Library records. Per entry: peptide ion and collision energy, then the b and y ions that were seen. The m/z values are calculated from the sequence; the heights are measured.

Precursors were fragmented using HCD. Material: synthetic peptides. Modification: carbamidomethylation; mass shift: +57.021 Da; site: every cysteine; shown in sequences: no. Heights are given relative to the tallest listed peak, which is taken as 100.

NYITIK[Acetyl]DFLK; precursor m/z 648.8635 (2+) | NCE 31
```text
147.11   5.0 "y1+",
260.20   3.0 "y2+",
278.11   46.0 "b2+",
391.20   29.0 "b3+",
403.24   1.0 "y6++",
407.27   9.0 "y3+",
453.77   2.0 "y7++",
492.25   3.0 "b4+",
522.29   12.0 "y4+",
692.40   29.0 "y5+",
805.48   23.0 "y6+",
906.53   100.0 "y7+",
1019.61   65.0 "y8+"
```

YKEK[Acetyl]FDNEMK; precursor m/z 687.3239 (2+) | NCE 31
```text
147.11   26.0 "y1+",
278.15   39.0 "y2+",
292.17   36.0 "b2+",
407.20   5.0 "y3+",
421.21   20.0 "b3+",
477.22   1.0 "y7++",
484.23   2.0 "b7++",
521.24   26.0 "y4+",
548.75   5.0 "b8++",
591.31   10.0 "b4+",
605.79   59.0 "y9++",
636.27   20.0 "y5+",
738.38   6.0 "b5+",
783.33   46.0 "y6+",
853.41   10.0 "b6+",
953.44   43.0 "y7+",
967.45   6.0 "b7+",
1082.48   100.0 "y8+",
1096.49   19.0 "b8+",
1210.58   6.0 "y9+",
1227.54   6.0 "b9+"
```

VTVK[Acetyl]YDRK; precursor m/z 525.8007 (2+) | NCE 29
```text
147.11   14.0 "y1+",
201.12   45.0 "b2+",
303.21   36.0 "y2+",
376.21   23.0 "y5++",
418.24   13.0 "y3+",
425.74   83.0 "y6++",
452.75   2.0 "b7++",
470.30   9.0 "b4+",
476.27   100.0 "y7++",
581.30   64.0 "y4+",
748.39   5.0 "b6+",
751.41   84.0 "y5+",
850.48   82.0 "y6+",
904.49   6.0 "b7+",
951.53   22.0 "y7+"
```

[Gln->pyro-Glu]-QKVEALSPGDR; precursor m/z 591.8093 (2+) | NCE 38
```text
175.12   54.0 "y1+",
240.13   100.0 "b2+",
290.15   2.0 "y2+",
339.20   61.0 "b3+",
347.17   5.0 "y3+",
444.22   80.0 "y4+",
468.25   14.0 "b4+",
531.25   97.0 "y5+",
536.29   3.0 "y10++",
539.28   10.0 "b5+",
644.34   70.0 "y6+",
652.37   2.0 "b6+",
715.37   86.0 "y7+",
739.40   1.0 "b7+",
844.42   74.0 "y8+",
943.48   29.0 "y9+"
```

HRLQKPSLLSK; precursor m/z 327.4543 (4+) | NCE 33
```text
147.11   56.0 "y1+",
147.59   13.0 "b2++",
174.12   2.0 "y3++",
204.13   2.0 "b3++",
234.14   100.0 "y2+",
254.16   21.0 "b6+++",
268.16   24.0 "b4++",
274.18   7.0 "y5++",
294.17   32.0 "b2+",
332.21   33.0 "b5++",
347.23   30.0 "y3+",
380.73   6.0 "b6++",
407.25   15.0 "b3+",
424.25   8.0 "b7++",
460.31   4.0 "y4+",
480.79   7.0 "b8++",
507.32   16.0 "y9++",
535.31   45.0 "b4+",
547.34   3.0 "y5+",
663.40   26.0 "b5+"
```

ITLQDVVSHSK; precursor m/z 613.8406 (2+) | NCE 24
```text
147.11   12.6 "y1+",
215.14   38.9 "b2+",
234.14   9.5 "y2+",
371.20   9.5 "y3+",
450.23   8.4 "y8++",
456.28   10.5 "b4+",
458.24   26.3 "y4+",
506.77   100.0 "y9++",
557.30   100.0 "y5+",
571.31   9.5 "b5+",
656.37   21.1 "y6+",
769.45   5.3 "b7+",
771.40   53.7 "y7+",
899.46   53.7 "y8+",
1012.54   63.1 "y9+",
1113.59   12.6 "y10+"
```

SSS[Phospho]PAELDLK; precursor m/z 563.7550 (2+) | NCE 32
```text
147.11   28.0 "y1+",
175.07   17.0 "b2+",
260.20   77.0 "y2+",
342.07   6.0 "b3+",
375.22   11.0 "y3+",
393.22   49.0 "y7++",
488.31   16.0 "y4+",
520.24   7.0 "y9++",
617.35   44.0 "y5+",
688.39   33.0 "y6+",
785.44   100.0 "y7+",
952.44   5.0 "y8+"
```

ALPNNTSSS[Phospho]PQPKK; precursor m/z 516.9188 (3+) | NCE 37
```text
147.11   25.0 "y1+",
185.13   37.0 "b2+",
275.21   13.0 "y2+",
299.19   12.0 "y5++",
372.26   100.0 "y3+",
597.37   49.0 "y5+",
682.81   5.0 "y12++",
938.43   14.0 "y8+",
1039.48   8.0 "y9+",
1153.52   6.0 "y10+"
```

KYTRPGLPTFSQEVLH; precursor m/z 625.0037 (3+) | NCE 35
```text
156.08   100.0 "y1+",
269.16   22.0 "y2+",
368.23   5.0 "y3+",
457.27   3.0 "b8++",
497.27   4.0 "y4+",
507.79   2.0 "b9++",
529.27   3.0 "y9++",
549.31   2.0 "b4+",
581.32   2.0 "b10++",
624.84   6.0 "b11++",
625.33   17.0 "y5+",
688.87   3.0 "b12++",
703.39   2.0 "b6+",
712.36   10.0 "y6+",
753.39   8.0 "b13++",
791.42   4.0 "y14++",
802.93   4.0 "b14++",
816.47   14.0 "b7+",
859.43   7.0 "y7+",
872.95   10.0 "y15++",
960.48   4.0 "y8+",
1014.57   3.0 "b9+"
```

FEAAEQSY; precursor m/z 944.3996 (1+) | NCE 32
```text
182.08   29.0 "y1+",
269.11   22.0 "y2+",
277.12   85.0 "b2+",
348.16   100.0 "b3+",
397.17   11.0 "y3+",
419.19   27.0 "b4+",
526.21   1.0 "y4+",
548.24   15.0 "b5+",
676.29   4.0 "b6+",
763.33   3.0 "b7+"
```